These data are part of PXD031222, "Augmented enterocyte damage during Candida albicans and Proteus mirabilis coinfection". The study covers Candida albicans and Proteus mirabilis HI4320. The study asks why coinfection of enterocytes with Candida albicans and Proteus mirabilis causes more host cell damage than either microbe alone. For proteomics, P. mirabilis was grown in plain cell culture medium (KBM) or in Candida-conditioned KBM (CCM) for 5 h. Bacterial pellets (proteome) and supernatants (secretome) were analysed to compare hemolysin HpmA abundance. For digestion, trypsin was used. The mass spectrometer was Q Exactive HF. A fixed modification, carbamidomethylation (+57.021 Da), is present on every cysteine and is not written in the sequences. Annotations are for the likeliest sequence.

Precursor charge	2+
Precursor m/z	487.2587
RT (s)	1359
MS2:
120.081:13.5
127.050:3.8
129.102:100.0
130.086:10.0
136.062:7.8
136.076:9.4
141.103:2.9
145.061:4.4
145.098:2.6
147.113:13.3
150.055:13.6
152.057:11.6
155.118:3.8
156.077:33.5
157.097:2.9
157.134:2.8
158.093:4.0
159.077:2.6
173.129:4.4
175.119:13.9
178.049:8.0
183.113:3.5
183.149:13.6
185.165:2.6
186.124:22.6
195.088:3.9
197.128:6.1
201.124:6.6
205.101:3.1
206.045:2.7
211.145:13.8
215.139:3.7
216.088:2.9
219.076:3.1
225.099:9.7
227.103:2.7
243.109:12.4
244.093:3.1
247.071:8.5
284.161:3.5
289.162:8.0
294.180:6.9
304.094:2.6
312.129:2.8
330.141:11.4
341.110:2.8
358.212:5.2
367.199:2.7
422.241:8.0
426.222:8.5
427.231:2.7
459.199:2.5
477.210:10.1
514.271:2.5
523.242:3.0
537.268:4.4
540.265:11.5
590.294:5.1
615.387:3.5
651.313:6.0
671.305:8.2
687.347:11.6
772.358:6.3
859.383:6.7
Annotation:
| m/z | ion |
|---|---|
| 156.077 | y1 +H |
| 243.109 | y2 +S |
| 330.141 | y3 +S |
| 477.210 | y4 +F |
| 590.294 | y5 +L |
| 687.347 | y6 +P |
| 159.077 | b2 +TG |
| 225.099 | y2-H2O |
| 312.129 | y3-H2O |
| 459.199 | y4-H2O |
| 367.199 | b4-NH3 |
| 358.212 | int. PLF |
| 120.081 | immonium F |
Peptide: TGKPLFSSH [0.99]
Mods: none
Elemental formula: C44H68N12O13
Theoretical neutral mass: 972.5029 Da
Error: -0.0 ppm
Share of listed intensity explained: 23%
Backbone bonds with an ion: 7 of 8
Source protein: Fructose-bisphosphate aldolase (fbaA, B4EUH9)
Location: 134-142
Precursor neutral mass: 972.503 Da
Cleavage: one end was not made by the enzyme
Order not shown by the fragments: T1-G2